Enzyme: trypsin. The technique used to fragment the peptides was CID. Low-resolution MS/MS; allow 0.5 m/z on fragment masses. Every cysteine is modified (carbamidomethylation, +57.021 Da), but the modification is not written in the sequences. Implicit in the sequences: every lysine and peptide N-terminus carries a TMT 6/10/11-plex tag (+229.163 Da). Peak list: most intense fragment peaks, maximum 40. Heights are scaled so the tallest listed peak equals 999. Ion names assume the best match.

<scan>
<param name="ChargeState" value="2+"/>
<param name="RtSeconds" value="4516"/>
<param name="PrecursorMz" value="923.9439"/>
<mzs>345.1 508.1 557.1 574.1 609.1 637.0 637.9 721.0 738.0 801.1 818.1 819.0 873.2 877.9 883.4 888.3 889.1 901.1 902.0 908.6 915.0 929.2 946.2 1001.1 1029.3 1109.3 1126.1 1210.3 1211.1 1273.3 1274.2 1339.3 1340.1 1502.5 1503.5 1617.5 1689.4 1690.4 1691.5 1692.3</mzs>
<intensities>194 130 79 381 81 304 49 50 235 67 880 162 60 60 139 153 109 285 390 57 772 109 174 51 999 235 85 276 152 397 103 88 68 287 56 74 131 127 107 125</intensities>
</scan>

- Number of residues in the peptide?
  13 residues long.

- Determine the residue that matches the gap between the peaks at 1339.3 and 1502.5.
  Difference 163.2, in line with tyrosine (Y) (residue mass 163.1).

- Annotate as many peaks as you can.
  345.1 → b1
508.1 → b2
557.1 → y5-17
574.1 → y5
609.1 → a3
637.0 → b3
637.9 → b3 isotope
721.0 → y6
738.0 → b4
801.1 → y7-17
818.1 → y7
819.0 → y7 isotope
873.2 → a5
901.1 → b5
915.0 → parent-18^2+
929.2 → y8-17
946.2 → y8
1029.3 → b6
1109.3 → y9
1126.1 → b7
1210.3 → y10
1273.3 → b8
1274.2 → b8 isotope
1339.3 → y11
1340.1 → y11 isotope
1502.5 → y12
1503.5 → y12 isotope

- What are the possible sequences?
  DYETYQPFPNSTR (prob. 99%)

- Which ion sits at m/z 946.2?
  m/z 946.2, ion y8, the last 8 residues (QPFPNSTR), charge 1+.